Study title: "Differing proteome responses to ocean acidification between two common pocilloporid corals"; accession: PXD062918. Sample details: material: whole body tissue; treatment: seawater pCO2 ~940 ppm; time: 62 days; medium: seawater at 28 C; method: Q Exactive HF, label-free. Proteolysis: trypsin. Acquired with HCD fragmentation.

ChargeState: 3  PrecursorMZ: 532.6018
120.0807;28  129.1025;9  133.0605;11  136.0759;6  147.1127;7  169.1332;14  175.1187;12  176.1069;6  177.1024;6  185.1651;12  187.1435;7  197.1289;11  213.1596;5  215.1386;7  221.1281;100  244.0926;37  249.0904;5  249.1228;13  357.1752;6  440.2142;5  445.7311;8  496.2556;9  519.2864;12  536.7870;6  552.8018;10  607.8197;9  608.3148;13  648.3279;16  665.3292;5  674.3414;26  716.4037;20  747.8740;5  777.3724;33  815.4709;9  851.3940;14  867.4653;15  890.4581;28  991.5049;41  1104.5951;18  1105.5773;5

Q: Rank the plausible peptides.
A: TFDQLTLEESKER 0.99

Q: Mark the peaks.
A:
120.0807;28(F immonium)  129.1025;9(n/a)  133.0605;11(n/a)  136.0759;6(n/a)  147.1127;7(n/a)  169.1332;14(n/a)  175.1187;12(y1)  176.1069;6(n/a)  177.1024;6(n/a)  185.1651;12(n/a)  187.1435;7(int. LT-CO)  197.1289;11(int. LT-H2O)  213.1596;5(n/a)  215.1386;7(int. LT)  221.1281;100(a2)  244.0926;37(int. DQ)  249.0904;5(n/a)  249.1228;13(b2)  357.1752;6(int. DQL)  440.2142;5(n/a)  445.7311;8(y7 2+)  496.2556;9(y8 2+)  519.2864;12(y4)  536.7870;6(n/a)  552.8018;10(y9 2+)  607.8197;9(y10-H2O 2+)  608.3148;13(y10-NH3 2+)  648.3279;16(y5)  665.3292;5(y11-H2O 2+)  674.3414;26(y11 2+)  716.4037;20(n/a)  747.8740;5(y12 2+)  777.3724;33(y6)  815.4709;9(n/a)  851.3940;14(n/a)  867.4653;15(n/a)  890.4581;28(y7)  991.5049;41(y8)  1104.5951;18(y9)  1105.5773;5(n/a)